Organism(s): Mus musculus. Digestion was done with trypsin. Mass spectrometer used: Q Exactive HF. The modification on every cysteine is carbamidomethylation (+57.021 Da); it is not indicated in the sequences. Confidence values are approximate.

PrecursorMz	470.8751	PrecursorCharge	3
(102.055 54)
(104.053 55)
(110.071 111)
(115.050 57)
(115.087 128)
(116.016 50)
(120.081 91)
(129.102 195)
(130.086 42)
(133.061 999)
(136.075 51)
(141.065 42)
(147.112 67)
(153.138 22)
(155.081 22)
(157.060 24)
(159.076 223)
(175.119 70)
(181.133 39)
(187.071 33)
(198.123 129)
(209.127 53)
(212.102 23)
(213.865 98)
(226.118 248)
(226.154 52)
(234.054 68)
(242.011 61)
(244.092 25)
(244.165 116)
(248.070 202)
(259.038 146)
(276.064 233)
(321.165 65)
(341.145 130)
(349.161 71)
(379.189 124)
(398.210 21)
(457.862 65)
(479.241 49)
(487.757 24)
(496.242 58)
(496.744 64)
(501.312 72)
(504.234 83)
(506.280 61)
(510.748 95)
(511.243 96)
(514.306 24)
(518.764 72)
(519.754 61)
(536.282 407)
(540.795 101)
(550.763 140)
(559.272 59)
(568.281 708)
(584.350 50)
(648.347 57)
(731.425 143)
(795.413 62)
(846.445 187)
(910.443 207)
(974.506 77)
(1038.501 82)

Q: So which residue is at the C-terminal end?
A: Lysine [K].

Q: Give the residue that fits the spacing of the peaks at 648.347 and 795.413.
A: The gap is 147.066, which matches phenylalanine (F), residue mass 147.068.

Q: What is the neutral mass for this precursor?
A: That works out to 1409.603 Da: (m/z − 1.00728) × 3.

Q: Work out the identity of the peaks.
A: 104.053 -> imm M, 120.081 -> imm F, 129.102 -> y1-H2O, 130.086 -> y1-NH3, 147.112 -> y1, 226.154 -> y2-H2O, 244.165 -> y2, 248.070 -> a2, 276.064 -> b2, 341.145 -> int PQD, 379.189 -> y9(3+), 398.210 -> y6(2+), 487.757 -> y8-CH4SO(2+), 501.312 -> y4, 510.748 -> y8-H2O(2+), 511.243 -> y8-NH3(2+), 519.754 -> y8(2+), 536.282 -> y9-CH4SO(2+), 559.272 -> y9-H2O(2+), 568.281 -> y9(2+), 584.350 -> y5-CH4SO, 648.347 -> y5, 795.413 -> y6, 846.445 -> y7-CH4SO, 910.443 -> y7, 974.506 -> y8-CH4SO, 1038.501 -> y8

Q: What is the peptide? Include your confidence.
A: DCPQDFM(+15.99)TRPK (99%)